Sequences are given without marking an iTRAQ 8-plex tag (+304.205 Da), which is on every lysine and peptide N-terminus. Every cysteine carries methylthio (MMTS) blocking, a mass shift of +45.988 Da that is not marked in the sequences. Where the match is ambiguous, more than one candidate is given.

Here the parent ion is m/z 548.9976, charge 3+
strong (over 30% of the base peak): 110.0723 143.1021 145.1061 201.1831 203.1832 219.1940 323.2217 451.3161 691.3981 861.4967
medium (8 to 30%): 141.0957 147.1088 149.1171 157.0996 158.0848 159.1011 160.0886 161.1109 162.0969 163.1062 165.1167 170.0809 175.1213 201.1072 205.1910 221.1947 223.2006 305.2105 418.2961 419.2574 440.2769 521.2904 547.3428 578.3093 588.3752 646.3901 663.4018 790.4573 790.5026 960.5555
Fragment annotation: [(451.3161, "y1+"), (521.2904, "b2+"), (578.3093, "b3+"), (691.3981, "b4+"), (790.4573, "b5+"), (861.4967, "b6+"), (960.5555, "b7+"), (110.0723, "immonium H"), (305.2105, "whole tag")]
Call: TDGLVAVHPK (confidence 90%)
Mods: only the fixed ones
Calculated monoisotopic mass: 1643.9820 Da
Intensity explained: 34%
Cleavages seen: 7 of 9
Protein match: ATP-dependent DNA/RNA helicase DHX36 (DHX36, Q9H2U1)
Taxon: Homo sapiens
Residues whose order the peaks leave open: T1-D2, H8-P9

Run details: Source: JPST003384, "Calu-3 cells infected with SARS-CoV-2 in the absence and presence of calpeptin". Species of origin: Homo sapiens. Sample conditions: strain: Calu-3; material: cells. The sample was digested using trypsin. The instrument was TripleTOF 5600.